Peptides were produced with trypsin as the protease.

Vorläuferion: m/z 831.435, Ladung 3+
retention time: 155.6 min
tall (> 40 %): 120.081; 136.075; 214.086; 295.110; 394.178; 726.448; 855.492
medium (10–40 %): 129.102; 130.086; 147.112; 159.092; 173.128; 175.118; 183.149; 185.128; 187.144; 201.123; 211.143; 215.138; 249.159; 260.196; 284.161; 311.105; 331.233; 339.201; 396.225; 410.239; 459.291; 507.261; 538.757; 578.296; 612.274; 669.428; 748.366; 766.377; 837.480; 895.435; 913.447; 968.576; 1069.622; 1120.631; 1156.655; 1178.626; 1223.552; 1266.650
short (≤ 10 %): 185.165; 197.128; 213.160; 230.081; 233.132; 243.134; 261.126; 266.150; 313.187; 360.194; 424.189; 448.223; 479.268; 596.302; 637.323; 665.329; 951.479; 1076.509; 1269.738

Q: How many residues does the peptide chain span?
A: Its length is 22 residues.

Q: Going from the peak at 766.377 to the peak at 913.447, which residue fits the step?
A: The observed gap, 147.070, agrees with the residue mass of phenylalanine (F), 147.068.

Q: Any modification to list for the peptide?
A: Yes. To report: oxidation on M2 and oxidation on M10.

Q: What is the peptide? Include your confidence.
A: FM[Oxidation]VIASTFYM[Oxidation]LSTIEGPIQAIK
Conf.: 99%
Runners-up: nothing close

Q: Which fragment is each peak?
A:
ion	m/z
y7	726.448
immonium Y	136.075
y8	855.492
b2	295.110
immonium F	120.081
b3	394.178
y1	147.112
y11	1156.655
y10	1069.622
y9	968.576
y6	669.428
y1-H2O	129.102
b8	913.447
int(TI-CO)	187.144
b5	578.296
int(TI)	215.138
b4	507.261
y4	459.291
b8-H2O	895.435
y3	331.233
int(YM[Oxidation])	311.105
y1-NH3	130.086
y8-H2O	837.480
y2	260.196
int(LS)	201.123
int(PI-CO)	183.149
int(LS-CO)	173.128
b7	766.377
int(PIQ)	339.201
int(IA)	185.128
int(PIQA)	410.239
int(PI)	211.143
int(GPIQ)	396.225
b10	1223.552
b7-H2O	748.366
int(VI-CO)	185.165
int(M[Oxidation]L-CO)	233.132
a4	479.268
int(IE)	243.134
int(M[Oxidation]L)	261.126
b6	665.329
int(TI-H2O)	197.128
y12	1269.738
int(YM[Oxidation]L)	424.189
b9	1076.509
int(IQA)	313.187
int(VI)	213.160
int(M[Oxidation]VI)	360.194

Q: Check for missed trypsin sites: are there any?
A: Zero missed sites.

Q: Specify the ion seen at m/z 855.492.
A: m/z 855.492 is identified as y8, representing the last 8 residues (EGPIQAIK), charge 1+.

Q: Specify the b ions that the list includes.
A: b2, b3, b4, b5, b6, b7, b8, b9 and b10.

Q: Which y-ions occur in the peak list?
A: y1, y2, y3, y4, y6, y7, y8, y9, y10, y11 and y12.